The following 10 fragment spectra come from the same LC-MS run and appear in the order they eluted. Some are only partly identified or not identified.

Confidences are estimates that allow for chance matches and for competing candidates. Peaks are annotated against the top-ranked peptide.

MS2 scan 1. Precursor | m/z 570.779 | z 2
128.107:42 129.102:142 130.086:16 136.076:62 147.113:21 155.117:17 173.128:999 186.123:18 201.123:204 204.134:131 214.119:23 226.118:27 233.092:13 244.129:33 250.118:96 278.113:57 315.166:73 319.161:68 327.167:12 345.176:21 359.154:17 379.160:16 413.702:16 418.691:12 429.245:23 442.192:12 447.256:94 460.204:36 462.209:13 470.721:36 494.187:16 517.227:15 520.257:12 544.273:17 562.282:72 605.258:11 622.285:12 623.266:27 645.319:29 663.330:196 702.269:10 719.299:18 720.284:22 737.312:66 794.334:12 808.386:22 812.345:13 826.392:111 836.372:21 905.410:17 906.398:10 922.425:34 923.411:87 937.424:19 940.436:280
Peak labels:
147.113  y1
204.134  y2
319.161  y3
447.256  y4
562.282  y5
663.330  y6
826.392  y7
413.702  y7^2+
940.436  y8
470.721  y8^2+
520.257  y9^2+
201.123  b2
315.166  b3
937.424  b8
129.102  y1-H2O
130.086  y1-NH3
186.123  y2-H2O
429.245  y4-H2O
544.273  y5-H2O
645.319  y6-H2O
808.386  y7-H2O
922.425  y8-H2O
923.411  y8-NH3
462.209  y8-NH3^2+
173.128  a2
214.119  internal VN
244.129  internal DK
250.118  internal NY-CO
278.113  internal NY
327.167  internal TDK-H2O
345.176  internal TDK
359.154  internal DKD
379.160  internal NYT
460.204  internal TDKD
494.187  internal NYTD
136.076  imm Y
Likeliest peptide: TVNYTDKDGK (confidence 99%)
Modifications: none | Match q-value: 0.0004 | Protein match: Dihydrolipoyl dehydrogenase (odhL, Q1LLP9) | Residues: 257-266 | Cleavage: one end was not made by the enzyme | Stretches of unproven order: none

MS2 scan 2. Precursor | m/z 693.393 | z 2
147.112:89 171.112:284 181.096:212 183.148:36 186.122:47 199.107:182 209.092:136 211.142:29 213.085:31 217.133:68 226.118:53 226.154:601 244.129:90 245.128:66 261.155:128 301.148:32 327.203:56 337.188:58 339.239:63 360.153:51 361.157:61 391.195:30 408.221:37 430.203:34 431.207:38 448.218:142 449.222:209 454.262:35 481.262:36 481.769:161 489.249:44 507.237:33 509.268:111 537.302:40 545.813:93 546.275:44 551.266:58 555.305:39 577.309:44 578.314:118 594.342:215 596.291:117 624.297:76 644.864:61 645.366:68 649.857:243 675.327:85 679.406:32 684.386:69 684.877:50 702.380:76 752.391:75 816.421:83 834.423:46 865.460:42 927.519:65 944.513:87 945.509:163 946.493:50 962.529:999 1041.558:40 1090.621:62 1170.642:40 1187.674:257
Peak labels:
147.112  y1
261.155  y2
408.221  y3
509.268  y4
624.297  y5
752.391  y6
962.529  y8
481.769  y8^2+
1090.621  y9
545.813  y9^2+
1187.674  y10
594.342  y10^2+
644.864  y11^2+
199.107  b2
244.129  y2-NH3
391.195  y3-NH3
944.513  y8-H2O
945.509  y8-NH3
537.302  y9-NH3^2+
1170.642  y10-NH3
181.096  b2-H2O
171.112  a2
684.386  precursor-H2O^2+
684.877  precursor-NH3^2+
183.148  internal PL-CO
211.142  internal PL
226.154  internal PK
327.203  internal TPK
339.239  internal KPL
454.262  internal PLKD
702.380  internal PLKDTF
645.366  y11^2+ M+1
Likeliest peptide: PTPKPLKDTFNK (confidence 99%)
Modifications: none | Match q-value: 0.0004 | Protein match: Histone-like DNA-binding protein (Rmet_4742, Q1LE22) | Residues: 124-135 | Cleavage: one end was not made by the enzyme | Stretches of unproven order: P5-L6

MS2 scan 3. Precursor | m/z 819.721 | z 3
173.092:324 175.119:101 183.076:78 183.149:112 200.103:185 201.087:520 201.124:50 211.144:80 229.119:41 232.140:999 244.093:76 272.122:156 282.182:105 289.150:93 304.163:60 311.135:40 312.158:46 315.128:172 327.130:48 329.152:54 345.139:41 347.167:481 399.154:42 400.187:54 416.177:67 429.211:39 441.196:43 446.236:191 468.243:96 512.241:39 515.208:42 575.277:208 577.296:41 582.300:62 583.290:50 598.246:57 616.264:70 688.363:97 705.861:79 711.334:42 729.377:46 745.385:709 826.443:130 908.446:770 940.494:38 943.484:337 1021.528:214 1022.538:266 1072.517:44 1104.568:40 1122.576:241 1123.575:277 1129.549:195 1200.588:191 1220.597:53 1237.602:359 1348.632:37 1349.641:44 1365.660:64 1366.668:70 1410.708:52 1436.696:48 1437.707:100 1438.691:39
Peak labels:
175.119  y1
304.163  y2
729.377  y7
826.443  y8
940.494  y9
244.093  b2
Likeliest peptide: DQSNALGEQSAAAMAANPAGPVTER picked at isotope +1 (confidence 45%)

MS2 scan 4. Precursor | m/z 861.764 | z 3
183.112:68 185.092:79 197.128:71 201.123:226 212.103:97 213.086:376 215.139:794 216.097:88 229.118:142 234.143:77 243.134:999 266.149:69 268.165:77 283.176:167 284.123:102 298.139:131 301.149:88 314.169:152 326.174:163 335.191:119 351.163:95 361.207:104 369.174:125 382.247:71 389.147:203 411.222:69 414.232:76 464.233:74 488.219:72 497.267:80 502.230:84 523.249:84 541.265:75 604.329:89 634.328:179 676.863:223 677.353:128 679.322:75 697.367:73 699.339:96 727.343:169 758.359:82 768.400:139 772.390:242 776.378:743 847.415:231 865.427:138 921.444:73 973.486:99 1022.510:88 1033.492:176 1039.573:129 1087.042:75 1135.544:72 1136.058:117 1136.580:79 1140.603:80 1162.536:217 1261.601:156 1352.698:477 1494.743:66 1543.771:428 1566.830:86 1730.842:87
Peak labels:
234.143  y2
335.191  y3
464.233  y4
679.322  y6
776.378  y7
847.415  y8
1033.492  y9
1162.536  y10
1261.601  y11
1543.771  y13
772.390  y13^2+
865.427  y14^2+
1135.544  y19^2+
243.134  b2
314.169  b3
411.222  b4
758.359  y7-H2O
215.139  a2
183.112  internal LS-H2O
185.092  internal PD-CO
201.123  internal LS
212.103  internal PN
213.086  internal PD
216.097  internal SQ
229.118  internal DL
283.176  internal PK[+57.0215]
284.123  internal APD
298.139  internal EAP
414.232  internal K[+57.0215]VE
697.367  internal PK[+57.0215]VEW
727.343  internal PDLSQW
768.400  internal PK[+57.0215]VEWA
Likeliest peptide: LEAPDLSQWPK[+57.0215]VEWAPNTETSK (confidence 75%)

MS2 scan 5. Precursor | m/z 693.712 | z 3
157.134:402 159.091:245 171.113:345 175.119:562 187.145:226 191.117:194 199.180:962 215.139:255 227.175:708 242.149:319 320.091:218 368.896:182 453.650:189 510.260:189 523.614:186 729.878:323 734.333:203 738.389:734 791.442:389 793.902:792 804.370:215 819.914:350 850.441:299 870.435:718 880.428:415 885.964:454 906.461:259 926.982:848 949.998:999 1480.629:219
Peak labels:
175.119  y1
791.442  y6
906.461  y7
738.389  y13^2+
819.914  y14^2+
870.435  y15^2+
926.982  y16^2+
227.175  b2
729.878  y13-NH3^2+
199.180  a2
187.145  internal IT-CO
215.139  internal IT
Likeliest peptide: LIITYPASTGRN[+0.9840]FNEILR (confidence 80%); alternatively LIITYPASTGRNFN[+0.9840]EILR (confidence 5%)
The doubt is over which residue is modified.
Protein match: Antioxidant protein LsfA (Rmet_2654, Q1LJZ7) | Residues: 135-152

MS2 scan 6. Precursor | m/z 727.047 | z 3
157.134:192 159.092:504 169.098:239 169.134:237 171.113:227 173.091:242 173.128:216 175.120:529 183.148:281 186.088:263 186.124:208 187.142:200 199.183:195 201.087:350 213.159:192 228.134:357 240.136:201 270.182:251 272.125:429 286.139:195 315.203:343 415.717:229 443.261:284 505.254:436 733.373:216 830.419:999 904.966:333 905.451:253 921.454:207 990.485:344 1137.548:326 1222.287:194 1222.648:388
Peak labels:
175.120  y1
505.254  y5
733.373  y7
830.419  y8
415.717  y8^2+
904.966  y18^2+
201.087  b2
272.125  b3
990.485  b11
1137.548  b12
173.091  a2
171.113  internal AV
213.159  internal IV
270.182  internal AVV
Likeliest peptide: AEAVVVEGVGGFIVPLDMGAAR + a sodium ion in place of a proton (+21.982 Da) (site open) (confidence 40%)

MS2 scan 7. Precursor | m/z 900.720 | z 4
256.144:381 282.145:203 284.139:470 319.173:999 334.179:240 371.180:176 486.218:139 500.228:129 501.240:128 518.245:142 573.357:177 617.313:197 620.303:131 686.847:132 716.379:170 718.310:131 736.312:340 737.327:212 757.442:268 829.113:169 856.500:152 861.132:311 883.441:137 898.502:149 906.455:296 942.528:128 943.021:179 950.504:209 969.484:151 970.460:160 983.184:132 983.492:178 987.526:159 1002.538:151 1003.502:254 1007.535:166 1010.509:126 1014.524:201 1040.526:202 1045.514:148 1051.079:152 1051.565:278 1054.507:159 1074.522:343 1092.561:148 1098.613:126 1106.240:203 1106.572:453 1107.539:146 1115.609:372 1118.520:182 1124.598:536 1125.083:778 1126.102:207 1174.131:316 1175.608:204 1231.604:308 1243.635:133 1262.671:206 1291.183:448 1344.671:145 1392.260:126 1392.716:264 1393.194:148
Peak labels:
319.173  y3
620.303  y6
1002.538  y10
898.502  y18^2+
1007.535  y20^2+
1124.598  y22^2+
1174.131  y23^2+
1291.183  y25^2+
861.132  y25^3+
1106.240  y32^3+
334.179  internal VFS
1106.572  y32^3+ M+1
Likeliest peptide: LGIPTTAYSDPHVFSMSAALLRPGDVAVLVSN[+0.9840]SGR (confidence 50%)

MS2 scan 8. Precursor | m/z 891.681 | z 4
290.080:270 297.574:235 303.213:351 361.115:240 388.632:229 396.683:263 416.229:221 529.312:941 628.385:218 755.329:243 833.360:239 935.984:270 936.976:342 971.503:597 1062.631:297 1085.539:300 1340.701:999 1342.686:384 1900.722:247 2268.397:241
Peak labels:
303.213  y2
529.312  y4
628.385  y5
1340.701  y11
935.984  y15^2+
971.503  y16^2+
1085.539  y18^2+
833.360  b7
290.080  internal EC[+57.0215]
Likeliest peptide: MN[+0.9840]LEC[+57.0215]AITSEMLDIAC[+57.0215]EIKPQDVC[+57.0215]LVPEKR (confidence 80%); alternatively MNLEC[+57.0215]AITSEMLDIAC[+57.0215]EIKPQDVC[+57.0215]LVPEKR picked at isotope +1 (confidence 10%)
The extra dalton could be deamidation or an isotope peak.
Protein match: Pyridoxine 5'-phosphate synthase (pdxJ, Q1LKN4) | Residues: 75-104

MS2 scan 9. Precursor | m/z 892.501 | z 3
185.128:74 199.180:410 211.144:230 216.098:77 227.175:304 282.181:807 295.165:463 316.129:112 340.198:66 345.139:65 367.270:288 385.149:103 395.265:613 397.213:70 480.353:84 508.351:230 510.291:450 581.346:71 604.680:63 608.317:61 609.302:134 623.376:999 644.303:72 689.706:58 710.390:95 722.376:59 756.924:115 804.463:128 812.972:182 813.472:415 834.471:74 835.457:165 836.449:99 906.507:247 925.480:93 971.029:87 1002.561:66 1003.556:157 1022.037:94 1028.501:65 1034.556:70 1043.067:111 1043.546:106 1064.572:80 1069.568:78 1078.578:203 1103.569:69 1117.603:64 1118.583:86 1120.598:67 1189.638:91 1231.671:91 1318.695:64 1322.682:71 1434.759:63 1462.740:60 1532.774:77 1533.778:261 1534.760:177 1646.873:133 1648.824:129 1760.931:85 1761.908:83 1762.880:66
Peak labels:
295.165  y2
211.144  b2
282.181  b3
395.265  b4
508.351  b5
623.376  b6
834.471  b8
812.972  b17^2+
804.463  b17-NH3^2+
1069.568  b22-NH3^2+
367.270  a4
480.353  a5
216.098  internal SGA
340.198  internal PGGK
345.139  internal ESGA
510.291  internal PAILD
581.346  internal PLALW
710.390  internal PLALWE
Likeliest peptide: IPAILDPNGPGGKPLALWESGAILLY (confidence 90%)
Modifications: none | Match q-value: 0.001 | Protein match: Glutathione S-transferase enzyme with thioredoxin-like domain protein (gst, Q1LDI5) | Residues: 71-96 | Cleavage: one end was not made by the enzyme | Stretches of unproven order: I1-P2, P7-N8, G9-L17, W18-L24, L25-Y26

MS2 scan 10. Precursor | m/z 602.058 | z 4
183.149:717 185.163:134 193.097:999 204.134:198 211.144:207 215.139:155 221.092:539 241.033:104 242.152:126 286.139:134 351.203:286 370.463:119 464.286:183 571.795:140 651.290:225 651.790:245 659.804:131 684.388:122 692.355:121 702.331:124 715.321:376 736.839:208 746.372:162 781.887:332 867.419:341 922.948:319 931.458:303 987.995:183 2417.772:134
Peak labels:
204.134  y2
351.203  y3
464.286  y4
746.372  y13^2+
781.887  y14^2+
931.458  y17^2+
987.995  y18^2+
221.092  b2
702.331  y12-NH3^2+
922.948  y17-NH3^2+
193.097  a2
183.149  internal LP-CO
211.144  internal LP
215.139  internal TL
242.152  internal GIA
Likeliest peptide: GYLPIEGIAAYDQAVQTLLFGK plus a calcium ion in place of two protons (+37.947 Da), site not determined (confidence 40%)

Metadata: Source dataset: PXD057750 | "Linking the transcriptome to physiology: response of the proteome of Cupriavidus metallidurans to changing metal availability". This sample is of Cupriavidus metallidurans CH34 origin. Recorded for this sample: medium: Tris-buffered mineral salt medium with sodium gluconate. The protease used was trypsin. Peptides were fragmented with HCD and the spectra were recorded on Orbitrap Exploris 480.